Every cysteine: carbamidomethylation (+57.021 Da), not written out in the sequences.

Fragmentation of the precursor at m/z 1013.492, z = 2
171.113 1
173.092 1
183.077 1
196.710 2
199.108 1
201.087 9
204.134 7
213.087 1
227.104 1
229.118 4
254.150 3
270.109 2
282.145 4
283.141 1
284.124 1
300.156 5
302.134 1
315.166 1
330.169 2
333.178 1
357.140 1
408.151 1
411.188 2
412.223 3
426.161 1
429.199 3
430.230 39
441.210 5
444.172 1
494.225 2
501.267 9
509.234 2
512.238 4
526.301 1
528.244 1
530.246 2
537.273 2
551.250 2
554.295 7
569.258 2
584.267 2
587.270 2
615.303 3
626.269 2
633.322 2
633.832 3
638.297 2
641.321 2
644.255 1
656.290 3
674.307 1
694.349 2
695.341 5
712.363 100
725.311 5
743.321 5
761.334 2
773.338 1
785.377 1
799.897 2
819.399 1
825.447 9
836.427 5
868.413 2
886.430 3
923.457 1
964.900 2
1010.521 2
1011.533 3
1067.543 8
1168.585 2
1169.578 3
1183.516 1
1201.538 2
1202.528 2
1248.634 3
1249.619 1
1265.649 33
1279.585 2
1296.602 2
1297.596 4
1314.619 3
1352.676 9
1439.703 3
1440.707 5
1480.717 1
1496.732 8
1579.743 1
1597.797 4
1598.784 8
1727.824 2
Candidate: EAVETGSSPTGGQIPNAPEGK
Estimated confidence: very high
Competing matches: none
Calculated monoisotopic mass: 2024.9651 Da | Bond coverage: 17 of 20 | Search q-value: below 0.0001 | Protein match: Uncharacterized protein (SMACR_08786, A0A8S8ZN36) | Location: 82-102 | Species: Sordaria macrospora | Residues whose order the peaks leave open: E1-A2, G12-Q13, G20-K21
Peaks accounted for:
internal-AV	171.113
a2	173.092
b2-H2O	183.077
internal-PT	199.108
b2	201.087
y2	204.134
internal-PE	227.104
internal-VE	229.118
b3-H2O	282.145
internal-PNA	283.141
internal-PEG	284.124
b3	300.156
y3-H2O	315.166
internal-VET	330.169
y3	333.178
b4-H2O	411.188
y4-H2O	412.223
b4	429.199
y4	430.230
internal-PTGGQ	441.210
y5	501.267
internal-PNAPE	509.234
b5-H2O	512.238
b5	530.246
internal-PTGGQI	554.295
b6-H2O	569.258
b6	587.270
y6	615.303
y13 2+	633.322
b7-H2O	656.290
b7	674.307
y7-H2O	694.349
y7-NH3	695.341
y7	712.363
b8-H2O	743.321
b8	761.334
y8	825.447
y10	1010.521
y10 M+1	1011.533
y11	1067.543
y12	1168.585
b13-H2O	1183.516
b13	1201.538
y13-NH3	1248.634
y13	1265.649
b14-H2O	1296.602
b14-NH3	1297.596
b14	1314.619
y14	1352.676
y15	1439.703
y15 M+1	1440.707
y16	1496.732
b17-NH3	1579.743
y17	1597.797

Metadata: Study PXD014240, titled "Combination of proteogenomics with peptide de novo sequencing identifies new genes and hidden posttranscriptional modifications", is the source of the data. Source organism: Sordaria macrospora. Recorded for this sample: strain: R19027 (wild type); genotype: wild type; genome: PRJNA391581; material: mycelium; time: 7 days; medium: BMM liquid medium; method: trypsin digestion, pH 8. The proteins were cleaved with trypsin.